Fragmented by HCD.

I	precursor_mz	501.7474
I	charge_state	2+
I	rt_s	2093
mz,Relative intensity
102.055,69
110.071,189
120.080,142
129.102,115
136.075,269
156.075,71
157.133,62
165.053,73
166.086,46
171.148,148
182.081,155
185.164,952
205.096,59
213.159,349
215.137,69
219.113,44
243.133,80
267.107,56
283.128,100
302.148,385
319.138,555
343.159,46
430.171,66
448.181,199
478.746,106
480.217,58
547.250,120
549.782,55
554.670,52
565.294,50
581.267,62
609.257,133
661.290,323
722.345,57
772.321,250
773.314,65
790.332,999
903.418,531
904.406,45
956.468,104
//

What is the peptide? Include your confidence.
VLENVEHY, very strong

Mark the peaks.
y1 +Y = 182.081; y2 +H = 319.138; y3 +E = 448.181; y4 +V = 547.250; y5 +N = 661.290; y6 +E = 790.332; y7 +L = 903.418; b2 +VL = 213.159; y3-H2O = 430.171; y6-H2O = 772.321; y6-NH3 = 773.314; a2 = 185.164; int LE-CO = 215.137; int LE = 243.133; int EH = 267.107; int ENV = 343.159; int NVEH = 480.217; Imm-E = 102.055; Imm-H = 110.071; Imm-Y = 136.075